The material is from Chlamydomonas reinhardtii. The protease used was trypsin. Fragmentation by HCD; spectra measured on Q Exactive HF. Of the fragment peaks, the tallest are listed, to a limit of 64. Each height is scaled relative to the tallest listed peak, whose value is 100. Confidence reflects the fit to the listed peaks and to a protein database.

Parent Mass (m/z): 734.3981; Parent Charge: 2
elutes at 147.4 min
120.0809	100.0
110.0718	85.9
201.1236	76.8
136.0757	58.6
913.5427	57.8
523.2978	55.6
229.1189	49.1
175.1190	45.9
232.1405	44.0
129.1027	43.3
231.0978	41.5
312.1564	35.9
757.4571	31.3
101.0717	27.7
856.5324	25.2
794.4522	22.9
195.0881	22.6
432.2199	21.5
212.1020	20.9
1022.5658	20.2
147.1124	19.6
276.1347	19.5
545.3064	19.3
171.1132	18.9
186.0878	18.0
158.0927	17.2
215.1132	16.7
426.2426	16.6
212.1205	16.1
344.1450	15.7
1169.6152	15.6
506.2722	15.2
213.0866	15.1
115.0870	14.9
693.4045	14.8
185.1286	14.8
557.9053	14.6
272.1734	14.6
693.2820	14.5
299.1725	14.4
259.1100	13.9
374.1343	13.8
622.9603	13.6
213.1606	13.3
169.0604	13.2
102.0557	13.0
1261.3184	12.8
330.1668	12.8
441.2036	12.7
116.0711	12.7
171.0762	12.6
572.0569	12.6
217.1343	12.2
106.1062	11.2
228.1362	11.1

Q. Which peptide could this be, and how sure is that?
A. IGQFDLTGLPPGPR
P(correct): 0.99

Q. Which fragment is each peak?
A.
101.0717 → imm. Q
120.0809 → imm. F
158.0927 → y1-NH3
171.1132 → b2
175.1190 → y1
272.1734 → y2
299.1725 → b3
312.1564 → DLT-H2O internal
330.1668 → DLT internal
426.2426 → y4
506.2722 → y5-NH3
523.2978 → y5
693.4045 → y7
794.4522 → y8
1022.5658 → y10
1169.6152 → y11

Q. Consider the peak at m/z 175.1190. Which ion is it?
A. The ion observed at m/z 175.1190 is y1. It represents the last residue (R), charge 1+.

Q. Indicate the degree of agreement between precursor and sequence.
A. By calculation the m/z is 734.4014, which means an error of -4.4 ppm.

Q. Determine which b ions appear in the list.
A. b2 and b3.